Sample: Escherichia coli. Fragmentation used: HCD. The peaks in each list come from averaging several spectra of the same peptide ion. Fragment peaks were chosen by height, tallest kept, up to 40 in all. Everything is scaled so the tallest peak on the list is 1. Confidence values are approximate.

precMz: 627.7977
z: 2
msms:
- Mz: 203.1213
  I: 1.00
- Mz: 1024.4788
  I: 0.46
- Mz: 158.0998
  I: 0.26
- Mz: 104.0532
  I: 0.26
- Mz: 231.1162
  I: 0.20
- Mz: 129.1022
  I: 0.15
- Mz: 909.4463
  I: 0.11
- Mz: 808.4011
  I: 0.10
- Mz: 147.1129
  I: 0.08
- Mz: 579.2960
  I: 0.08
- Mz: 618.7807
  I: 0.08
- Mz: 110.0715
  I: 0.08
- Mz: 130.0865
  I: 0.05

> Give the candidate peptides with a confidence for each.
MVDTTQTTTEK 0.99

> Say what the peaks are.
y1	147.11
y5	579.30
y7	808.40
y8	909.45
y9	1024.48
b2	231.12
y1-H2O	129.10
y1-NH3	130.09
a2	203.12
imm M	104.05

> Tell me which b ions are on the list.
b2.

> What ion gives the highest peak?
The ion at m/z 203.1213 is a2, corresponding to the first 2 residues (MV), charge 1+, minus CO.

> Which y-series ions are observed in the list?
y1, y5, y7, y8 and y9.

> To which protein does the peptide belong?
PTS system mannose-specific EIID component (manZ, P69805), residues 1 to 11.